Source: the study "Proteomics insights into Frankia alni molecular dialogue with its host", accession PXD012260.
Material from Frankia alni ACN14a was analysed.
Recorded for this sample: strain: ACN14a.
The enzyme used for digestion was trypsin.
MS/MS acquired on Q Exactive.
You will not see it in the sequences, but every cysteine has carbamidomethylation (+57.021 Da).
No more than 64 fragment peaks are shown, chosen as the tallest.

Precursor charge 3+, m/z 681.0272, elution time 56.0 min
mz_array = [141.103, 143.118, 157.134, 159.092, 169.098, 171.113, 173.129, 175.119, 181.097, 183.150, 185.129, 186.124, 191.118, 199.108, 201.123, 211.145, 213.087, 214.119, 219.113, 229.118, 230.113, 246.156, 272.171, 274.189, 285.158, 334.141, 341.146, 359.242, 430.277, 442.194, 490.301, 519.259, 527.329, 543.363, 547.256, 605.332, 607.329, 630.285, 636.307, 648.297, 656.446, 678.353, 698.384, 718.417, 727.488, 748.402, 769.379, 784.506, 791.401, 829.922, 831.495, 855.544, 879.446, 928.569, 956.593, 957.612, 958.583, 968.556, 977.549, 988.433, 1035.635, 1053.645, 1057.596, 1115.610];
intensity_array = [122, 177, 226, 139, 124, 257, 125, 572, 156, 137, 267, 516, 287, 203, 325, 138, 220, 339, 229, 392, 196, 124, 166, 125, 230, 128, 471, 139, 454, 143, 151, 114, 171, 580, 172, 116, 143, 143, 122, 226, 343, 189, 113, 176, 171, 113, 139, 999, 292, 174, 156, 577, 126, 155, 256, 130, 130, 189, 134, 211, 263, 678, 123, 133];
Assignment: FADGGVTPDQPTAGAILALAR
Confidence in the match: very strong, 99%
Mods: none; Elemental formula: C90H145N25O29; Calculated mass: 2040.0640 Da; Precursor mass error: -2.1 ppm; Matched intensity: 65%; Bonds covered: 15 of 20; Protein match: Uncharacterized protein (FRAAL1816, Q0RPR3); Position in protein: 64-84; Taxon: Frankia alni; Residues whose order the peaks leave open: F1-A2, G4-V6, P8-Q10
Fragment ions: 175.119 [y1], 246.156 [y2], 359.242 [y3], 430.277 [y4], 543.363 [y5], 656.446 [y6], 727.488 [y7], 784.506 [y8], 855.544 [y9], 956.593 [y10], 1053.645 [y11], 527.329 [y11²⁺], 219.113 [b2], 334.141 [b3], 547.256 [b6], 648.297 [b7], 988.433 [b10], 1035.635 [y11-H2O], 630.285 [b7-H2O], 191.118 [a2], 519.259 [a6], 157.134 [internal AI-CO], 171.113 [internal TP-CO], 173.129 [internal VT-CO], 181.097 [internal TP-H2O], 185.129 [internal AI], 199.108 [internal TP], 201.123 [internal VT], 213.087 [internal PD], 214.119 [internal GGV], 230.113 [internal TAG], 341.146 [internal PDQ], 442.194 [internal TPDQ]